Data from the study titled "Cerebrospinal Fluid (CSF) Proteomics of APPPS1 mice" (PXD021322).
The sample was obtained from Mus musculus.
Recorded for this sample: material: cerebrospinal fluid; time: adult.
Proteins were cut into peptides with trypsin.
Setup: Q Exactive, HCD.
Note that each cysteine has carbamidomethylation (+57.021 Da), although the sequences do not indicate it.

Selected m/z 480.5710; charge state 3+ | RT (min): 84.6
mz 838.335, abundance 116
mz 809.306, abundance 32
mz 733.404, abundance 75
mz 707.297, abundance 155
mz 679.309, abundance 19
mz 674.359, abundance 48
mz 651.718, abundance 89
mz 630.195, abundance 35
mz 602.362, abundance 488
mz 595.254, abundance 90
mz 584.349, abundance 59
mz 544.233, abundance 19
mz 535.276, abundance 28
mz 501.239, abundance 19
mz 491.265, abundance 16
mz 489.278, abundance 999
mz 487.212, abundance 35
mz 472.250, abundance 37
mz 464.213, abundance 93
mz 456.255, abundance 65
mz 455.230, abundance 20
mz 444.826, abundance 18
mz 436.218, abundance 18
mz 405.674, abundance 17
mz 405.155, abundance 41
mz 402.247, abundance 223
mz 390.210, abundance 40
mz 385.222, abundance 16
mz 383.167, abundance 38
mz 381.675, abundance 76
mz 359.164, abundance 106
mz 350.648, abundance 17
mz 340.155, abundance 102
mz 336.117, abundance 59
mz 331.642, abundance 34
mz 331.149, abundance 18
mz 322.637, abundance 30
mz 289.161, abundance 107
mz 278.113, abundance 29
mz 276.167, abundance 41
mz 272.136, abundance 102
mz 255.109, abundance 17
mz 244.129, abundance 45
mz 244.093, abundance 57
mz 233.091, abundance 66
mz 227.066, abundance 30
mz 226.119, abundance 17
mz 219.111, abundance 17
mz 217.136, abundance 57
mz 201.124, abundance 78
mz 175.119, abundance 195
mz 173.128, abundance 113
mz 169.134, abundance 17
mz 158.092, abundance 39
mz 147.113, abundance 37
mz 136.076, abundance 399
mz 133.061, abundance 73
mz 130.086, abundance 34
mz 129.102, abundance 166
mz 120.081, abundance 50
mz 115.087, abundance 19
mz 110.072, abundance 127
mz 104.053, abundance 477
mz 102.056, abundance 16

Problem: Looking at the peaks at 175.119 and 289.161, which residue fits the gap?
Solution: The residue matching the gap of 114.042 is asparagine (N), residue mass 114.043.

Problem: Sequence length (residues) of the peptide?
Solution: Residues: 12.

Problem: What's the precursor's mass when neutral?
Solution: Mass (neutral) 1438.691 Da, computed as (m/z − 1.00728) × 3.

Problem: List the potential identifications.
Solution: {"DQKDGYMLSLNR": "99%"}

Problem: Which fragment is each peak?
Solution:
104.053,imm M
136.076,imm Y
158.092,y1-NH3
173.128,int(LS-CO)
175.119,y1
201.124,int(LS)
227.066,b2-NH3
244.093,b2
244.129,int(KD)
272.136,y2-NH3
289.161,y2
336.117,int(DGY)
385.222,y3-NH3
402.247,y3
464.213,int(KDGY)
472.250,y4-NH3
487.212,b4
489.278,y4
544.233,b5
584.349,y5-H2O
602.362,y5
679.309,a6
707.297,b6
733.404,y6
838.335,b7

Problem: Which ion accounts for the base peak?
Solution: The identity of the m/z 489.278 peak is y4: the last 4 residues (SLNR), charge 1+.

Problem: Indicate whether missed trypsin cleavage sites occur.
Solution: missed=1; after K3.

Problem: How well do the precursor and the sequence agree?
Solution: The m/z calculates to 480.5698, so the error is +2.6 ppm.